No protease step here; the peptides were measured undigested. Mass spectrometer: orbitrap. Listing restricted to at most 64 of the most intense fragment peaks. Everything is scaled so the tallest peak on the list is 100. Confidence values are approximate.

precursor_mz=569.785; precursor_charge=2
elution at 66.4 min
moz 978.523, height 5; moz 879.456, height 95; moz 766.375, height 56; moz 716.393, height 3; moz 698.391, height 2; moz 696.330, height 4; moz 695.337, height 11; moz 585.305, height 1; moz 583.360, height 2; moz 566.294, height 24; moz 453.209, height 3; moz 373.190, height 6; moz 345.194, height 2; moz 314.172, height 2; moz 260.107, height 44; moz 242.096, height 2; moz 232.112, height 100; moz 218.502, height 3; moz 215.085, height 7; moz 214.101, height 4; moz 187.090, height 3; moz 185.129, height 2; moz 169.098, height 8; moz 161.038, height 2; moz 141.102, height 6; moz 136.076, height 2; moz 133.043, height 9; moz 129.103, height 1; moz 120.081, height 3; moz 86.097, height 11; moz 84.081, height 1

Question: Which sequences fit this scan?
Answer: GCVIAEIRDY (firm, 99%)

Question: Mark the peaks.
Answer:
L/I immonium	86.097
a2	133.043
Y immonium	136.076
b2	161.038
int IA	185.129
a3	232.112
b3-H2O	242.096
b3	260.107
int IAE	314.172
a4	345.194
b4	373.190
y3	453.209
y4	566.294
y5	695.337
y6	766.375
y7	879.456
y8	978.523

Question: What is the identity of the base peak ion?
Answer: The identity of the m/z 232.112 peak is a3: the first 3 residues (GCV), charge 1+, minus CO.

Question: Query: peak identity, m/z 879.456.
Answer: The peak at m/z 879.456 comes from y7, that is, the last 7 residues (IAEIRDY), charge 1+.

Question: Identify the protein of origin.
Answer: Transcription factor SPT20 homolog (SUPT20H, Q8NEM7), residues 139 to 148.

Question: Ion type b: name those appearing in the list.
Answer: b2, b3 and b4.